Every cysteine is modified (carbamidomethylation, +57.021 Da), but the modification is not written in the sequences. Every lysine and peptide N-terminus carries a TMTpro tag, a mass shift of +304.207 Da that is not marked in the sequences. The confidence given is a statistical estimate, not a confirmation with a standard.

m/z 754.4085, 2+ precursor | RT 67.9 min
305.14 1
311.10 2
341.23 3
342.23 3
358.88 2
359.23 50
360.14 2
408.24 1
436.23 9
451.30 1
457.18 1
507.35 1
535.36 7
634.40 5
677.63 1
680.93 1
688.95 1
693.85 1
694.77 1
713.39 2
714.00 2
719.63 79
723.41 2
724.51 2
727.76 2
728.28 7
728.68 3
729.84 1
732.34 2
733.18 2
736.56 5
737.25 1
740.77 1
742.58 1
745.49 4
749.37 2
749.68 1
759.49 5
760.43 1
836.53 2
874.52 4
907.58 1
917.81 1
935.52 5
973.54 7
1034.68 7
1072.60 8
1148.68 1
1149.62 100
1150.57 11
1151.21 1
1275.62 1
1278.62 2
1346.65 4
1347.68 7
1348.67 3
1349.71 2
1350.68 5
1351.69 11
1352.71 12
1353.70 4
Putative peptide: MVVDSVVDPSR - 99%
PTMs: only the fixed ones
Elemental formula: C58[13C]7H111N15[15N]2O21S
Calculated monoisotopic mass: 1506.8037 Da
Precursor error: -0.8 ppm
Explained intensity: 55%
Backbone bonds with an ion: 8 of 10
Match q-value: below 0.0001
Protein: Putative secreted tripeptidylaminopeptidase (KY5_0355c, A0A291Q1H4)
Protein positions: 250-260
Residues the ladder does not order: P9-R11
Peak labels: 341.23: y3-H2O; 359.23: y3; 360.14: y3 iso1; 436.23: b1; 535.36: b2; 634.40: b3; 745.49: precursor-H2O++; 759.49: y7; 760.43: y7 iso1; 836.53: b5; 874.52: y8; 935.52: b6; 973.54: y9; 1034.68: b7; 1072.60: y10; 1149.62: b8; 1150.57: b8 iso1

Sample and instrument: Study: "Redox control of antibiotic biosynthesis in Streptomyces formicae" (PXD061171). The sample derives from Streptomyces formicae. Sample conditions: material: whole-cell biomass; medium: SFM agar; time: 5 days growth. The protease used was trypsin. Which instrument and fragmentation? Orbitrap Eclipse and CID. Fragment m/z values are accurate only to about 0.5.